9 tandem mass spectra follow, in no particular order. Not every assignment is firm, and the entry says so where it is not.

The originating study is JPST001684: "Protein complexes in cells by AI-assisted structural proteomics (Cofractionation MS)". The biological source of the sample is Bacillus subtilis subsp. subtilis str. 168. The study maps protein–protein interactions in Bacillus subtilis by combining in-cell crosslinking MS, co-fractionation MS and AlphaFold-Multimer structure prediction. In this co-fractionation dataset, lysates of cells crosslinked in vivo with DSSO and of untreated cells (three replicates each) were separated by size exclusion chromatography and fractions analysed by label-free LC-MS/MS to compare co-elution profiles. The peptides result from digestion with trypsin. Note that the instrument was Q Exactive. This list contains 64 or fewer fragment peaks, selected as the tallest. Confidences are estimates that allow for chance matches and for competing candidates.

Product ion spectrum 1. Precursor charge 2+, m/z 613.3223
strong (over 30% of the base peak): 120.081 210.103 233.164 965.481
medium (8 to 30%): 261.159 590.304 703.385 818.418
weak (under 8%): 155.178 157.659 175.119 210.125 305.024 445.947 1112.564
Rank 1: LFFDINW(+15.99)VR (prob. 0.70)
Labelled peaks:
- y1 +R, 175.119
- y4 +NW(+15.99)V, 590.304
- y5 +I, 703.385
- y6 +D, 818.418
- y7 +F, 965.481
- y8 +F, 1112.564
- b2 +LF, 261.159
- a2, 233.164
- immonium F, 120.081

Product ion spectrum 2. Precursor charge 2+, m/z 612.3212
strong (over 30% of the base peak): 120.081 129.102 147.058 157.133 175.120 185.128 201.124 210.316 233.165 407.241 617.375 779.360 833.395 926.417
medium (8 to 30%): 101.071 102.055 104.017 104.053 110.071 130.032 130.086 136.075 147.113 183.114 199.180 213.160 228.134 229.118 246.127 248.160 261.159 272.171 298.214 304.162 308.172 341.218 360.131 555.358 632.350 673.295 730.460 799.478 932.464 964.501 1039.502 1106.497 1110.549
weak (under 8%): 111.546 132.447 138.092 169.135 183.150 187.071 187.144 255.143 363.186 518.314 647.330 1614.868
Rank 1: none found

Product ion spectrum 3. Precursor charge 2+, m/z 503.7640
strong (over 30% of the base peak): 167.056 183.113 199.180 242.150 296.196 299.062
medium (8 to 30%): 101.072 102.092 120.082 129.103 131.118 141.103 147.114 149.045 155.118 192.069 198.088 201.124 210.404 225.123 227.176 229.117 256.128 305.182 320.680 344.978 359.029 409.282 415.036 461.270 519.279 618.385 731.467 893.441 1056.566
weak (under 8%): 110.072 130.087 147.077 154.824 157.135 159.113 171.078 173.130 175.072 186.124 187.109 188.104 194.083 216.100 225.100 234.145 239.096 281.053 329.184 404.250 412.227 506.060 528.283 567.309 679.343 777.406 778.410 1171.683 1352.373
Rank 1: IDVW(+31.99)GVGTK (prob. 0.40)
Labelled peaks:
- y1 +K, 147.114
- y3 +GT, 305.182
- y4 +V, 404.250
- y5 +G, 461.270
- y6 +W(+31.99), 679.343
- y7 +V, 778.410
- y8 +D, 893.441
- b2 +ID, 229.117
- y1-H2O, 129.103
- y1-NH3, 130.087
- a2, 201.124

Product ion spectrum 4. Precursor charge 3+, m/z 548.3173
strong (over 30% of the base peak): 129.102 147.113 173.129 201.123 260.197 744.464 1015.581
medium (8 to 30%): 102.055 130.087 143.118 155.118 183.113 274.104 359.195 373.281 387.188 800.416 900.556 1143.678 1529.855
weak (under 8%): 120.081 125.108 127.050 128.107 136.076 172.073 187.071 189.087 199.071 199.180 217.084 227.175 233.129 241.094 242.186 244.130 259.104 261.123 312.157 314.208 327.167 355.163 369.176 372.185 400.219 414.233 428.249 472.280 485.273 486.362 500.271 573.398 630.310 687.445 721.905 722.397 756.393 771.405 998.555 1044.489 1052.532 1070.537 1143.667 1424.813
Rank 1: LSEGIKN(+0.98)GVGNSILIK (prob. 0.99)
Labelled peaks:
- y1 +K, 147.113
- y2 +I, 260.197
- y3 +L, 373.281
- y4 +I, 486.362
- y5 +S, 573.398
- y6 +N, 687.445
- y7 +G, 744.464
- y9 +GV, 900.556
- y10 +N(+0.98), 1015.581
- y11 +K, 1143.678
- y15, 1529.855
- b2 +LS, 201.123
- b4 +EG, 387.188
- b5 +I, 500.271
- b8 +KN(+0.98)G, 800.416
- y1-H2O, 129.102
- y1-NH3, 130.087
- y2-H2O, 242.186
- y10-NH3, 998.555
- y14-H2O, 1424.813
- b2-H2O, 183.113
- b3-H2O, 312.157
- b4-H2O, 369.176
- b11-H2O, 1052.532
- a2, 173.129
- a4, 359.195
- a5, 472.280
- internal GN, 172.073
- internal EG, 187.071
- internal SE-CO, 189.087
- internal SE-H2O, 199.071
- internal IL-CO, 199.180
- internal SE, 217.084
- internal IL, 227.175
- internal GNS-H2O, 241.094
- internal KN(+0.98), 244.130
- internal GNS, 259.104
- internal SEG, 274.104
- internal SIL, 314.208
- internal GNSI, 372.185
- internal KN(+0.98)GV, 400.219
- internal GIKN(+0.98), 414.233
- internal EGIK, 428.249
- immonium E, 102.055

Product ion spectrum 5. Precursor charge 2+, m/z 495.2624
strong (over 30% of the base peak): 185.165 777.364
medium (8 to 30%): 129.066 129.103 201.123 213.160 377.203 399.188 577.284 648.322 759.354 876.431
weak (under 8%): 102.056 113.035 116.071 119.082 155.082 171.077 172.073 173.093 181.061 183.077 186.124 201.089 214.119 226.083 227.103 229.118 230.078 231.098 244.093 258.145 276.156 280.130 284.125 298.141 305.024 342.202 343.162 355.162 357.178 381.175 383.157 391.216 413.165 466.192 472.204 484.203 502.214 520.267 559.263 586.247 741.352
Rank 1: LVEAGE(+14.02)TEK (prob. 0.90)
Labelled peaks:
- y2 +EK, 276.156
- y3 +T, 377.203
- y4 +E(+14.02), 520.267
- y5 +G, 577.284
- y6 +A, 648.322
- y7 +E, 777.364
- y8 +V, 876.431
- b2 +LV, 213.160
- b3 +E, 342.202
- y1-H2O, 129.103
- y2-H2O, 258.145
- y7-H2O, 759.354
- a2, 185.165
- internal AG, 129.066
- internal EA-CO, 173.093
- internal EA-H2O, 183.077
- internal EA, 201.089
- internal VE-CO, 201.123
- internal VE, 229.118
- internal TE, 231.098
- internal VEAG, 357.178
- immonium E, 102.056

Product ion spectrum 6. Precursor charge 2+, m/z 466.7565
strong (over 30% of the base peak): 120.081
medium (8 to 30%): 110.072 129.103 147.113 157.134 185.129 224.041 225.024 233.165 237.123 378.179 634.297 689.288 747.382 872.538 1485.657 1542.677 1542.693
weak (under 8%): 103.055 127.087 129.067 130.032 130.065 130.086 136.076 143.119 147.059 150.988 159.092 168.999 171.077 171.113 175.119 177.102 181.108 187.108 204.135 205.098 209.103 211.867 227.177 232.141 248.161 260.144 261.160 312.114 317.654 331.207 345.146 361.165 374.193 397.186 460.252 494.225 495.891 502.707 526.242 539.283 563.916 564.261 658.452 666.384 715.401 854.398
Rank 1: ALLC[+71.0371]EVGR as its M+1 isotope (prob. 0.90)
Labelled peaks:
- y1 +R, 175.119
- y2 +G, 232.141
- y3 +V, 331.207
- y4 +E, 460.252
- y5 +C[+71.0371], 634.297
- y5^2, 317.654
- y6 +L, 747.382
- y6^2, 374.193
- b2 +AL, 185.129
- a2, 157.134

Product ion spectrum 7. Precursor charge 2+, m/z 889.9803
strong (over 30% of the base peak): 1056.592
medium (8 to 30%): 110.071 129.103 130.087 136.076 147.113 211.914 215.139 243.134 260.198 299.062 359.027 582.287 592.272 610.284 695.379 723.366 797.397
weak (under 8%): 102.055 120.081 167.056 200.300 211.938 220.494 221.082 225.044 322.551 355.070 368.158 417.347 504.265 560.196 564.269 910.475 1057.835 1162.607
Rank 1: EISE(+14.02)HIPSAALIEDIK (prob. 0.35)
Labelled peaks:
- y1 +K, 147.113
- y2 +I, 260.198
- y4 +ED, 504.265
- y10, 1056.592
- b2 +EI, 243.134
- b5 +SE(+14.02)H, 610.284
- b6 +I, 723.366
- b11, 1162.607
- y1-H2O, 129.103
- y1-NH3, 130.087
- b5-H2O, 592.272
- a1, 102.055
- a2, 215.139
- a5, 582.287
- internal SE(+14.02)H, 368.158
- immonium H, 110.071

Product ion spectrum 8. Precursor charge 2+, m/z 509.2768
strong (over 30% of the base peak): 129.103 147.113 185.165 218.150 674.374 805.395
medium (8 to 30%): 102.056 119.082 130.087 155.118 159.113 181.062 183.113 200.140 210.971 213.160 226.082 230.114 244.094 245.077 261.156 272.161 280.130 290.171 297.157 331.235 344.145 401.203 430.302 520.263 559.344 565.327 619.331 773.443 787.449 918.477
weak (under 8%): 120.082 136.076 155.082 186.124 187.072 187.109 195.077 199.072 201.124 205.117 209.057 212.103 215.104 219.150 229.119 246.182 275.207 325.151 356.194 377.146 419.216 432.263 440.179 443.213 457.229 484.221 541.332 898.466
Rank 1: VLGEVTEE(+14.02)K (prob. 0.90)
Labelled peaks:
- y1 +K, 147.113
- y2 +E(+14.02), 290.171
- y3 +E, 419.216
- y4 +T, 520.263
- y5 +V, 619.331
- y7 +GE, 805.395
- y8 +L, 918.477
- b2 +VL, 213.160
- y1-H2O, 129.103
- y1-NH3, 130.087
- y2-H2O, 272.161
- y3-H2O, 401.203
- a2, 185.165
- immonium E, 102.056

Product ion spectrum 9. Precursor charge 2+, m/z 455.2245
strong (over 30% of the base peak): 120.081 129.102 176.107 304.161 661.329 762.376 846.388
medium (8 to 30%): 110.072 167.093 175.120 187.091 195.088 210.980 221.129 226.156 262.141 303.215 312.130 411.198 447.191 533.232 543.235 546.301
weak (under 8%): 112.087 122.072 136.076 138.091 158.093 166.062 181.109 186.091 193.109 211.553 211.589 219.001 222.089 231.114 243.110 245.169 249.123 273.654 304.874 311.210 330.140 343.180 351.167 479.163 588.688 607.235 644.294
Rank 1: FTN(+0.98)QDRK (prob. 0.95)
Labelled peaks:
- y2 +RK, 303.215
- y4 +QD, 546.301
- y4^2, 273.654
- y5 +N(+0.98), 661.329
- y6 +T, 762.376
- b2 +FT, 249.123
- b5 +N(+0.98)QD, 607.235
- y1-H2O, 129.102
- b2-H2O, 231.114
- a2, 221.129
- immonium R-NH3, 112.087
- immonium F, 120.081